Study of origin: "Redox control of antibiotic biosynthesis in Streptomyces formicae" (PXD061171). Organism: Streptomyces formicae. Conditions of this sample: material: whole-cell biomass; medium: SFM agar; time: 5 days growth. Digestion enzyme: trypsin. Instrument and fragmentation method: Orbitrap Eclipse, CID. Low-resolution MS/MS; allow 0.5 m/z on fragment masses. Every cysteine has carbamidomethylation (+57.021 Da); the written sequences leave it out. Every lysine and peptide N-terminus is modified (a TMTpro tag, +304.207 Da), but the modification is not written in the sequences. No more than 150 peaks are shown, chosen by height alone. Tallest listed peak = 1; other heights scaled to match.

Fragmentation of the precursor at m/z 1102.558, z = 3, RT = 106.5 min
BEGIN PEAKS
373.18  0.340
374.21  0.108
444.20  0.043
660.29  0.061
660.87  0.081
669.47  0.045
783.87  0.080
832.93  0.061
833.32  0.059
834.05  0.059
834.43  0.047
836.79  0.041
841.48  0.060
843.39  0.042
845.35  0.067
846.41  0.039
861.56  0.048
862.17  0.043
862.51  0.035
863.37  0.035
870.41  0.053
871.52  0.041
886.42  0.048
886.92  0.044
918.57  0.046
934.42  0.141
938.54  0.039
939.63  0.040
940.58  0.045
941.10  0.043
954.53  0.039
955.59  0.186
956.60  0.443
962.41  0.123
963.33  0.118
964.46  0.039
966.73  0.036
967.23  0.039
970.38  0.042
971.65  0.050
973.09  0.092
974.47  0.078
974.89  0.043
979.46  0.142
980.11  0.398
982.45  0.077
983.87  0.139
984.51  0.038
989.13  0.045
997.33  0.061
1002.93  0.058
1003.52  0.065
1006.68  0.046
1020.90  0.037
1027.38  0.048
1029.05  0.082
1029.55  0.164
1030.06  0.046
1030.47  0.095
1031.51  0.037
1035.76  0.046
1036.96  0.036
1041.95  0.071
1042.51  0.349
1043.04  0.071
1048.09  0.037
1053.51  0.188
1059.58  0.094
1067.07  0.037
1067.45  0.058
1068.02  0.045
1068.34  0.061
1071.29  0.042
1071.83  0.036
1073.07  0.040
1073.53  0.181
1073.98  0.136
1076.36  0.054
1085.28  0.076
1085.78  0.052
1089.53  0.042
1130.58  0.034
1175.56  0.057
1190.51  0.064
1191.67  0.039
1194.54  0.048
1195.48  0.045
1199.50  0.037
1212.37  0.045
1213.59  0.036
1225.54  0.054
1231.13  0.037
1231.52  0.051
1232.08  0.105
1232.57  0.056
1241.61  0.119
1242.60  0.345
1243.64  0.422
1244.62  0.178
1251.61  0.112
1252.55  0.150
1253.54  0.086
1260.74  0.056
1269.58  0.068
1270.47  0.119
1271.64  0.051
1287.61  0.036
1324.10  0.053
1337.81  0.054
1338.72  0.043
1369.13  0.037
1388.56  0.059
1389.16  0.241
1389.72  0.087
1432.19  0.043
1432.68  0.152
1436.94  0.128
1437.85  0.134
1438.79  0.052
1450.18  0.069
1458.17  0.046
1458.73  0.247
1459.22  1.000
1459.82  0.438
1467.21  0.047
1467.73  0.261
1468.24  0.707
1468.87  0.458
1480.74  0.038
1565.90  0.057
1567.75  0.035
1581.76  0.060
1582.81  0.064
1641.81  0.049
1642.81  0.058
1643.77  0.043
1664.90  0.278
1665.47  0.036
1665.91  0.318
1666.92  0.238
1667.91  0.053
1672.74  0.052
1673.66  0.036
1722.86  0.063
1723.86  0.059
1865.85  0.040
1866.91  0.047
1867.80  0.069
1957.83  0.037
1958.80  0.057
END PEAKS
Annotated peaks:
373.18: y4
444.20: y5
660.29: y7
845.35: y9
1029.55: y11
1641.81: y18
861.56: b6
974.47: b7
1089.53: b8
1337.81: b10
1436.94: b11
1565.90: b12
1664.90: b13
1467.73: b27++
956.60: b7-H2O
1458.73: b27-H2O++ or b27-NH3++
374.21: y4 iso1
846.41: y9 iso1
1338.72: b10 iso1
1437.85: b11 iso1
1642.81: y18 iso1
Possible peptides:
- TLVADGIDTFVEVGPGGALCALGQESAPDAA (90%)
Elemental formula: C137[13C]7H230N34[15N]2O50S | Monoisotopic mass: 3304.6458 Da | Bonds covered: 12 of 30 | Protein: Malonyl CoA-acyl carrier protein transacylase (KY5_7335, A0A291QLL4) | Precursor neutral mass: 3304.652 Da | Order not fixed by the main ion series: T1-G6, T9-F10, G14-C20, A21-L22, G23-Q24, E25-S26, P28-A31